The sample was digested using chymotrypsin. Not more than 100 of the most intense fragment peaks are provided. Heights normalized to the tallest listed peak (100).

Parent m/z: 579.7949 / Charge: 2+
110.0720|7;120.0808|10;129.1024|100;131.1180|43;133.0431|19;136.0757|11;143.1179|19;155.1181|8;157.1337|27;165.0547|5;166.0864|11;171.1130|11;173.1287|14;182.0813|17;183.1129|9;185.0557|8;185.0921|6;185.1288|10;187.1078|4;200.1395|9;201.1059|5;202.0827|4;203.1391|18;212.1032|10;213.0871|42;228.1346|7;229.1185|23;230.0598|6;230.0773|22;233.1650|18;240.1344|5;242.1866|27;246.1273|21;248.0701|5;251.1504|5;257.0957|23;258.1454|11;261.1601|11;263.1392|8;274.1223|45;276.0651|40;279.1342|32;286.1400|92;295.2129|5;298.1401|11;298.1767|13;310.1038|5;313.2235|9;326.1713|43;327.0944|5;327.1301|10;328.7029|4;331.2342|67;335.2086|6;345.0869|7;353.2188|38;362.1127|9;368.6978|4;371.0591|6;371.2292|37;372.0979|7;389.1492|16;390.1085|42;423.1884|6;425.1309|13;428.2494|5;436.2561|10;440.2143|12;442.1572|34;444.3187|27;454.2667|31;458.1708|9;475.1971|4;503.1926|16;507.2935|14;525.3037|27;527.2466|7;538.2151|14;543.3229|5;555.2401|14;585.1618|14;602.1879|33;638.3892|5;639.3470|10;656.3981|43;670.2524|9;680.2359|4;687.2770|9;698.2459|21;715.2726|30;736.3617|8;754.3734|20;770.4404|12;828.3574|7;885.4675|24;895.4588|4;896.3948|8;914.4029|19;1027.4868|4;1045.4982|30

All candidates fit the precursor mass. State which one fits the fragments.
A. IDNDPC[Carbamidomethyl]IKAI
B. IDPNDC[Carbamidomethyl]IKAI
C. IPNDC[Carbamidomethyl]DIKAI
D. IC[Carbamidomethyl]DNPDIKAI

Candidate D.

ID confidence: firm
Peaks accounted for:
- y2 +AI, 203.1391
- y3 +K, 331.2342
- y4 +I, 444.3187
- y6 +PD, 656.3981
- y6++, 328.7029
- y7 +N, 770.4404
- y8 +D, 885.4675
- y9 +C[Carbamidomethyl], 1045.4982
- b2 +IC[Carbamidomethyl], 274.1223
- b3 +D, 389.1492
- b4 +N, 503.1926
- b6 +PD, 715.2726
- b7 +I, 828.3574
- b9 +KA, 1027.4868
- y2-H2O, 185.1288
- y3-H2O, 313.2235
- y6-H2O, 638.3892
- b6-NH3, 698.2459
- a2, 246.1273
- a4, 475.1971
- a6, 687.2770
- internal-PDI, 326.1713
- internal-DNP, 327.1301
- internal-C[Carbamidomethyl]DN, 390.1085
- internal-DIKA, 428.2494
- internal-NPDI, 440.2143
- internal-DNPD, 442.1572
- internal-PDIK, 454.2667
- internal-PDIKA, 525.3037
- imm. C(cam), 133.0431